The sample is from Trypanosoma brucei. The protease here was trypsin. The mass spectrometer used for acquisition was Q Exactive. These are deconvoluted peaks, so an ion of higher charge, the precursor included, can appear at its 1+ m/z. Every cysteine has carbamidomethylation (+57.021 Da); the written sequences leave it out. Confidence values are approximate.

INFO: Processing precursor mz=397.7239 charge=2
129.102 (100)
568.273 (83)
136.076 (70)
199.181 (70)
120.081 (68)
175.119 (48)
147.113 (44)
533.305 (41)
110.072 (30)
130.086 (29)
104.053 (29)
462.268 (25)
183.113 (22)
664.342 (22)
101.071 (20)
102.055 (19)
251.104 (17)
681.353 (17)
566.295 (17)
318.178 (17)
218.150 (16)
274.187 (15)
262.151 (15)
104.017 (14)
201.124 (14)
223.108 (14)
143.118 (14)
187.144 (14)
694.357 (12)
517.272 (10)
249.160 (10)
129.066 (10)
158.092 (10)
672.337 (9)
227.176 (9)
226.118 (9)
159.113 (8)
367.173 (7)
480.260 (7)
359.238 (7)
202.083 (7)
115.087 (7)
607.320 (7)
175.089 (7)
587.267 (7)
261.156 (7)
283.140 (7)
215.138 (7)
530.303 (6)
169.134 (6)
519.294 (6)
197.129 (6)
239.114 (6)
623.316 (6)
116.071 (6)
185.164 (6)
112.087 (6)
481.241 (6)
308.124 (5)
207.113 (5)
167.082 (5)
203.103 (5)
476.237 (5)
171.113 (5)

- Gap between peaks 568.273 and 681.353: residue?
  The spacing of 113.080 matches leucine or isoleucine (L/I), whose residue mass is 113.084.

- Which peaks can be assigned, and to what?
  129.102 y1-H2O+, 130.086 y1-NH3+, 136.076 imm Y, 147.113 y1+, 199.181 a2+, 227.176 b2+, 261.156 y2+, 308.124 internal SYG, 318.178 y3+, 481.241 y4+, 568.273 y5+, 681.353 y6+

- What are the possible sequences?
  LISYGNK
P(correct): 99%